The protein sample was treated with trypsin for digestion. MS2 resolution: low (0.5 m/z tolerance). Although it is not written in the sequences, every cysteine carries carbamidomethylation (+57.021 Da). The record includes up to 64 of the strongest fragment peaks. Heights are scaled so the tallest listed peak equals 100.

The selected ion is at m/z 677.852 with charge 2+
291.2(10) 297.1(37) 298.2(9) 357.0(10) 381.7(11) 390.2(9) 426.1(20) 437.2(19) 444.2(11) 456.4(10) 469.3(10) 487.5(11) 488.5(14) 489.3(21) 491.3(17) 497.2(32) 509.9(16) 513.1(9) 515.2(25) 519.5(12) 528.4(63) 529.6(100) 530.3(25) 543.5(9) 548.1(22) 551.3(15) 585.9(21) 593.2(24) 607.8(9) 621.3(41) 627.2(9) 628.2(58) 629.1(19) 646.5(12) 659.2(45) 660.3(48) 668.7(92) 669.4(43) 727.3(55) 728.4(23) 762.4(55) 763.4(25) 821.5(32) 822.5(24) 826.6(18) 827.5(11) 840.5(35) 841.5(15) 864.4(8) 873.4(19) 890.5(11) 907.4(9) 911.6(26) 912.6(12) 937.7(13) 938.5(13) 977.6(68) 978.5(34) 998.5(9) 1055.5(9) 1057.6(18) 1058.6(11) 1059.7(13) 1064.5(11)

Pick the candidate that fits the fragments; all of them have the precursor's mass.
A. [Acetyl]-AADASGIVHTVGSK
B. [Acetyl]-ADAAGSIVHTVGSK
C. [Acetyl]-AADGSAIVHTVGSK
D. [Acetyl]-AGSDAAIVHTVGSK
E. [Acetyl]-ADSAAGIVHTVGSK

Best fit: C

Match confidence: near certain
Fragment ions:
- 291.2: y3
- 390.2: y4
- 491.3: y5
- 840.5: y8
- 911.6: y9
- 456.4: y9^2
- 998.5: y10
- 1055.5: y11
- 528.4: y11^2
- 585.9: y12^2
- 621.3: y13^2
- 357.0: b4
- 444.2: b5
- 515.2: b6
- 864.4: b9
- 1064.5: b11
- 426.1: b5-18
- 497.2: b6-18
- 628.2: b7 or y6
- 727.3: y7 or b8
- 668.7: p-18^2
- 841.5: y8 13C
- 912.6: y9 13C